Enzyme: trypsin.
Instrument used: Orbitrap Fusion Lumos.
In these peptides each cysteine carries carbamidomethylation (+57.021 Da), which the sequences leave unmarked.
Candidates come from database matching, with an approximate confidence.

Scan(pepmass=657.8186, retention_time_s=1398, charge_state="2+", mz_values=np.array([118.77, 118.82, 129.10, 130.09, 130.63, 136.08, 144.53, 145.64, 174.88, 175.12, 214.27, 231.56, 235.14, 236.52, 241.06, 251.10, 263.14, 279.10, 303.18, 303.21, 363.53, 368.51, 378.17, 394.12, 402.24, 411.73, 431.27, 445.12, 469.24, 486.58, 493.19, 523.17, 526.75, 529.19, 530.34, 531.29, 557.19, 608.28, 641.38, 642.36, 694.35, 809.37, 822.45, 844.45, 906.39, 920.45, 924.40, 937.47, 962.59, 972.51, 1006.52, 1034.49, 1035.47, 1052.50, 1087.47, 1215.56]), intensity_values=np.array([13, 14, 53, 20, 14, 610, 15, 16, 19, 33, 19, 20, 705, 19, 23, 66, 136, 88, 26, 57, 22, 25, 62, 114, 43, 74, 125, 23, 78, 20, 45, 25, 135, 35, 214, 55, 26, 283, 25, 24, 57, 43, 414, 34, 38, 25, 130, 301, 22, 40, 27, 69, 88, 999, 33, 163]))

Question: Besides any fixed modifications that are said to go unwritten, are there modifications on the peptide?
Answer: No modifications to list.

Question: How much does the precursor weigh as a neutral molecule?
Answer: Applying (m/z − 1.00728) × 2 yields 1313.623 Da.

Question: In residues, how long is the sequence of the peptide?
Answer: A total of 10 residues.

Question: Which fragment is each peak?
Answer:
303.21  y2
431.27  y3
530.34  y4
822.45  y6
411.73  y6 2+
937.47  y7
469.24  y7 2+
1052.50  y8
526.75  y8 2+
1215.56  y9
608.28  y9 2+
263.14  b2
378.17  b3
493.19  b4
129.10  y1-H2O
130.09  y1-NH3
641.38  y5-H2O
920.45  y7-NH3
1034.49  y8-H2O
1035.47  y8-NH3
235.14  a2
251.10  internal YD-CO
279.10  internal YD
394.12  internal YDD
523.17  internal DDYE
557.19  internal YDDY
136.08  Y immonium

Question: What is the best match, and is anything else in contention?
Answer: VYDDYEVQRK
Assignment confidence: very strong, 99%
Alternatives: none
Probable co-eluting peptide: NTKQEIAEINR [z=2] - y1 175.12, y3 402.24, y4 531.29, y7 844.45, y8 972.51